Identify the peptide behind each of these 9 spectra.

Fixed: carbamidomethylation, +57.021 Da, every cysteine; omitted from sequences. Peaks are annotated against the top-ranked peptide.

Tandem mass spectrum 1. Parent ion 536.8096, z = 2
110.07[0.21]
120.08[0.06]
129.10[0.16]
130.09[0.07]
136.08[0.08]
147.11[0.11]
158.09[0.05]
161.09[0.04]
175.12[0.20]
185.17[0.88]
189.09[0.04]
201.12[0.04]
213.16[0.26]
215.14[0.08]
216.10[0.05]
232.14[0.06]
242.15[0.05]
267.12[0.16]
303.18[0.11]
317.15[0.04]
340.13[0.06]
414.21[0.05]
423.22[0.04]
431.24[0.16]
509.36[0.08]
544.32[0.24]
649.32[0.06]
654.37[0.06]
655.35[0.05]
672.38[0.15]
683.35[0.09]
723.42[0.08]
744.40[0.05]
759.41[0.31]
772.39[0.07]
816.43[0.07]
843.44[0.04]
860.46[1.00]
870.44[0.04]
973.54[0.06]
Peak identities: 175.12 y_1+ +R | 232.14 y_2+ +G | 303.18 y_3+ +A | 431.24 y_4+ +Q | 544.32 y_5+ +L | 672.38 y_6+ +Q | 759.41 y_7+ +S | 860.46 y_8+ +T | 973.54 y_9+ +I | 213.16 b_2+ +VI | 158.09 y_1-NH3+ | 414.21 y_4-NH3+ | 655.35 y_6-NH3+ | 843.44 y_8-NH3+ | 185.17 a_2+ | 161.09 internal-TS-CO | 189.09 internal-TS | 215.14 internal-IT | 216.10 internal-SQ | 242.15 internal-QL | 317.15 internal-TSQ
Ranked matches:
- VITSQLQAGR (0.99)
Share of listed intensity explained: 71%
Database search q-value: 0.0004
Measured neutral mass: 1071.605 Da

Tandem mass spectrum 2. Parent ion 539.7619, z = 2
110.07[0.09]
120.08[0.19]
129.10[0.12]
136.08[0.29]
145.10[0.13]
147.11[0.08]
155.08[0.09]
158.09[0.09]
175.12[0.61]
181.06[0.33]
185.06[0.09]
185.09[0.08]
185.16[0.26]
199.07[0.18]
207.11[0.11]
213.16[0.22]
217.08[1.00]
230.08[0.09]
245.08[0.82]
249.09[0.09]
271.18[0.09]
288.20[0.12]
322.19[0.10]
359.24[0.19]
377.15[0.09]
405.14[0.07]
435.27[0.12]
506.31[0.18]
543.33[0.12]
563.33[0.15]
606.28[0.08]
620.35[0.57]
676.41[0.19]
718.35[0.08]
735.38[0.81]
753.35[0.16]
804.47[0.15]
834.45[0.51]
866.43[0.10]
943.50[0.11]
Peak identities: 175.12 y_1+ +R | 288.20 y_2+ +L | 359.24 y_3+ +A | 506.31 y_4+ +F | 620.35 y_5+ +N | 735.38 y_6+ +D | 834.45 y_7+ +V | 245.08 b_2+ +DE | 158.09 y_1-NH3+ | 271.18 y_2-NH3+ | 718.35 y_6-NH3+ | 217.08 a_2+ | 230.08 internal-DN | 377.15 internal-DNF | 120.08 imm(F)
Ranked matches:
- DEVDNFALR (0.99)
Share of listed intensity explained: 61%
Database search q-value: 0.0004
Measured neutral mass: 1077.509 Da

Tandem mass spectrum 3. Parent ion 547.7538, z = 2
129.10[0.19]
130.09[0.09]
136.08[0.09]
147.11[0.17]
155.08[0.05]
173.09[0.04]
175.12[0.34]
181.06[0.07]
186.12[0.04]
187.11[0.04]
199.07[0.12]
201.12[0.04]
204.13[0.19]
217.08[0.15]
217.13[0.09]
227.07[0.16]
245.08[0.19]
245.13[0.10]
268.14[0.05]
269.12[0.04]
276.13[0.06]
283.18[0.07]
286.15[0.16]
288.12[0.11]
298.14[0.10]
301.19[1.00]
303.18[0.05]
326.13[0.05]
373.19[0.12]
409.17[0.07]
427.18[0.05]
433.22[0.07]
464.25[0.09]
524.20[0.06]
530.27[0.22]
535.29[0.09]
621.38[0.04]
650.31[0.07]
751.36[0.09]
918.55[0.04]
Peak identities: 147.11 y_1+ +K | 204.13 y_2+ +G | 301.19 y_3+ +P | 464.25 y_4+ +Y | 535.29 y_5+ +A | 751.36 y_7+ +TD | 245.08 b_2+ +ED | 129.10 y_1-H2O+ | 130.09 y_1-NH3+ | 186.12 y_2-H2O+ | 187.11 y_2-NH3+ | 283.18 y_3-H2O+ | 227.07 b_2-H2O+ | 326.13 b_3-H2O+ | 427.18 b_4-H2O+ | 217.08 a_2+ | 155.08 internal-PG | 201.12 internal-VT | 288.12 internal-TDA | 136.08 imm(Y)
Ranked matches:
- EDVTDAYPGK (0.99)
Share of listed intensity explained: 60%
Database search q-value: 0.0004
Measured neutral mass: 1093.493 Da

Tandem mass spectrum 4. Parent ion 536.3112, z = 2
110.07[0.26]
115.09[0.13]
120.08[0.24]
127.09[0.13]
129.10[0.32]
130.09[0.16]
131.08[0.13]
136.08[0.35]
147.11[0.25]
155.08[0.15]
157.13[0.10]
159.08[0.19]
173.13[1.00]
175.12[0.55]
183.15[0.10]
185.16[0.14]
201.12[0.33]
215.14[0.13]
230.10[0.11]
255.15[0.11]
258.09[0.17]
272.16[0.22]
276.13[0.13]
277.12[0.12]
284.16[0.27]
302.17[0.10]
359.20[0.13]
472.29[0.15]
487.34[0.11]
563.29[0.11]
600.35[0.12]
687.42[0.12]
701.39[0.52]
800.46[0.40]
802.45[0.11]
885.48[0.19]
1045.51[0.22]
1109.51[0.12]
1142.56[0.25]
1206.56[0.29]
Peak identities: 175.12 y_1+ +R | 359.20 y_3+ +SP | 472.29 y_4+ +L | 600.35 y_5+ +Q | 701.39 y_6+ +T | 159.08 b_2+ +SA | 272.16 b_3+ +I | 255.15 y_2-NH3+ | 131.08 a_2+
Ranked matches:
- SAIVTQLSPR (0.99)
Share of listed intensity explained: 24%
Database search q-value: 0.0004
Measured neutral mass: 1070.608 Da

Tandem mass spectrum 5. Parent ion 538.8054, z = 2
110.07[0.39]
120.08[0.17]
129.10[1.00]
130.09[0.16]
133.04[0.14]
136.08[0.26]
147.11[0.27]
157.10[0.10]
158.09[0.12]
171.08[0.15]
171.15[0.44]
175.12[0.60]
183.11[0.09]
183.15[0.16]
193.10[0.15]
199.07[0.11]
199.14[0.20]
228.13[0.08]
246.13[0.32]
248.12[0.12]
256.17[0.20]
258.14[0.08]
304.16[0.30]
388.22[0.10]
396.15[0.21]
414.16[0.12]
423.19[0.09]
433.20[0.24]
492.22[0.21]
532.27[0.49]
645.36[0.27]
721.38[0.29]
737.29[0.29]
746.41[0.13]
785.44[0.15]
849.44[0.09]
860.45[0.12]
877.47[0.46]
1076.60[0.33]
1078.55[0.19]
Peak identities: 147.11 y_1+ +K | 423.19 y_3+ +M(ox)E | 849.44 y_7+ | 129.10 y_1-H2O+ | 130.09 y_1-NH3+ | 258.14 y_2-H2O+ | 785.44 y_7-CH4SO+ | 1076.60 prec+
Ranked matches:
- KVVDIVM(ox)EK (0.90)
Share of listed intensity explained: 23%
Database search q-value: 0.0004
Measured neutral mass: 1075.596 Da

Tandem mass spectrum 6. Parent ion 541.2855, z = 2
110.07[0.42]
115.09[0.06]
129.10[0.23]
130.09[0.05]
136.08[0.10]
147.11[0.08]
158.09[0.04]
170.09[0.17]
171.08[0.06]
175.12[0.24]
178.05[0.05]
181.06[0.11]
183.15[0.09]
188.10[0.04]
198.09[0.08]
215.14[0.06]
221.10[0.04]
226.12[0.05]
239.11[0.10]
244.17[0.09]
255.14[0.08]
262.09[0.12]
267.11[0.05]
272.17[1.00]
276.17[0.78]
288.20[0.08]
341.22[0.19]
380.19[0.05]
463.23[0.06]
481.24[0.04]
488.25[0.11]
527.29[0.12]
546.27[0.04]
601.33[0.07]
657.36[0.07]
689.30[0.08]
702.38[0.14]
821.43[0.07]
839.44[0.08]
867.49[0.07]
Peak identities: 175.12 y_1+ +R | 276.17 y_2+ +T | 488.25 y_4+ +PD | 601.33 y_5+ +I | 702.38 y_6+ +T | 839.44 y_7+ +H | 380.19 b_3+ +LEH | 481.24 b_4+ +T | 158.09 y_1-NH3+ | 821.43 y_7-H2O+ | 463.23 b_4-H2O+ | 215.14 a_2+ | 110.07 imm(H)
Ranked matches:
- LEHTIPDTR (0.99)
Share of listed intensity explained: 39%
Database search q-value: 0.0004
From protein: Uncharacterized protein LOC118281166 (LOC118281166, A0A9R0E043)
Location: 160-168
Measured neutral mass: 1080.556 Da

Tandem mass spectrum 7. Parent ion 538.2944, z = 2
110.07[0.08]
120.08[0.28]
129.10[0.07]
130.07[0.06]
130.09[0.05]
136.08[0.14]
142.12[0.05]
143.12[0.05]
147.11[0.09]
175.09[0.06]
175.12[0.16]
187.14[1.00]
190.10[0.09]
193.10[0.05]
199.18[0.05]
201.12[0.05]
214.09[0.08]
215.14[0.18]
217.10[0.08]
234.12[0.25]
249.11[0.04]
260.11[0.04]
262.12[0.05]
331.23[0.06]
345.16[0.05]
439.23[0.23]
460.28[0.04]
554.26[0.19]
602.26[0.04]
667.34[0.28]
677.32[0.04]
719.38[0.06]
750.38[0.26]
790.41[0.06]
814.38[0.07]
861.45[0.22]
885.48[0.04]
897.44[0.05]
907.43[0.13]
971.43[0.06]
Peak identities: 147.11 y_1+ +K | 331.23 y_3+ +AL | 460.28 y_4+ +E | 719.38 y_6+ +MQ | 790.41 y_7+ +A | 861.45 y_8+ +A | 215.14 b_2+ +TI | 129.10 y_1-H2O+ | 130.09 y_1-NH3+ | 187.14 a_2+
Ranked matches:
- TIAAMQEALK (0.99)
Share of listed intensity explained: 37%
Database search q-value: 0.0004
Measured neutral mass: 1074.574 Da

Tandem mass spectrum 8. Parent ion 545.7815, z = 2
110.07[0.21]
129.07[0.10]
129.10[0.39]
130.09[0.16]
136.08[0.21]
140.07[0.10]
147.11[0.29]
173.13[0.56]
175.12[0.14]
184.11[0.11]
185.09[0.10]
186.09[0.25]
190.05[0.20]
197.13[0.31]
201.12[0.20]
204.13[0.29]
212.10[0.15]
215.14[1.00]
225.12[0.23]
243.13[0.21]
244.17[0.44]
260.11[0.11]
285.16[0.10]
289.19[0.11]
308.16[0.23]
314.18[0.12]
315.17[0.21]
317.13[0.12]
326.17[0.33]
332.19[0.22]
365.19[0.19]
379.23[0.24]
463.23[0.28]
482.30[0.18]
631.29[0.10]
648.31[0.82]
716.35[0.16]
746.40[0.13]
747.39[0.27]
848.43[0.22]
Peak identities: 147.11 y_1+ +K | 204.13 y_2+ +G | 332.19 y_3+ +Q | 463.23 y_4+ +M | 648.31 y_6+ +GQ | 747.39 y_7+ +V | 848.43 y_8+ +T | 243.13 b_2+ +EL | 129.10 y_1-H2O+ | 130.09 y_1-NH3+ | 314.18 y_3-H2O+ | 315.17 y_3-NH3+ | 631.29 y_6-NH3+ | 225.12 b_2-H2O+ | 326.17 b_3-H2O+ | 215.14 a_2+ | 173.13 internal-TV-CO | 186.09 internal-GQ | 201.12 internal-TV | 260.11 internal-QM | 285.16 internal-VGQ | 317.13 internal-GQM
Ranked matches:
- ELTVGQMQGK (0.99)
Share of listed intensity explained: 66%
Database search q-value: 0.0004
From protein: Protein phosphatase methylesterase 1 (LOC118278094, A0A2H1X4G4)
Location: 351-360
Measured neutral mass: 1089.548 Da

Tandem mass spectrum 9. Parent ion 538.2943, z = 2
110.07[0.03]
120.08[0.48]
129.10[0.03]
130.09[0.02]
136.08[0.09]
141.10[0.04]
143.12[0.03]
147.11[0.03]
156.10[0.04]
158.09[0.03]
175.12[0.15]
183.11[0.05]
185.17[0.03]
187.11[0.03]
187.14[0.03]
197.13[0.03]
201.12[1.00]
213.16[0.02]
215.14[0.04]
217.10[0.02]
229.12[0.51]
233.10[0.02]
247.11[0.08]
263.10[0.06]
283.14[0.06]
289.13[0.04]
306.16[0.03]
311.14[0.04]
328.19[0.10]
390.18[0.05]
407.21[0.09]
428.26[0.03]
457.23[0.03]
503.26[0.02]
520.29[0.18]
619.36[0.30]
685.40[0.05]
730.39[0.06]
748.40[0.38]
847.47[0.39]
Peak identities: 175.12 y_1+ +R | 306.16 y_2+ +M | 407.21 y_3+ +T | 520.29 y_4+ +L | 619.36 y_5+ +V | 748.40 y_6+ +E | 847.47 y_7+ +V | 229.12 b_2+ +DI | 328.19 b_3+ +V | 457.23 b_4+ +E | 158.09 y_1-NH3+ | 289.13 y_2-NH3+ | 390.18 y_3-NH3+ | 503.26 y_4-NH3+ | 730.39 y_6-H2O+ | 201.12 a_2+ | 185.17 internal-IV-CO | 187.14 internal-LT-CO | 197.13 internal-LT-H2O | 213.16 internal-IV | 215.14 internal-LT | 233.10 internal-TM
Ranked matches:
- DIVEVLTMR (0.99)
Share of listed intensity explained: 75%
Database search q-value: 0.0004
Measured neutral mass: 1074.574 Da

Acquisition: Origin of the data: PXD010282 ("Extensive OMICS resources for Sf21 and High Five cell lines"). Species listed for the study: Spodoptera frugiperda and Trichoplusia ni. Conditions of this sample: strain: Sf21; material: cells; extract: tryptic peptides, high pH reversed-phase prefractionated; method: MaxQuant Andromeda peak list, HCD FTMS. The digesting enzyme was trypsin. Note that fragments of known charge are reported as if singly charged.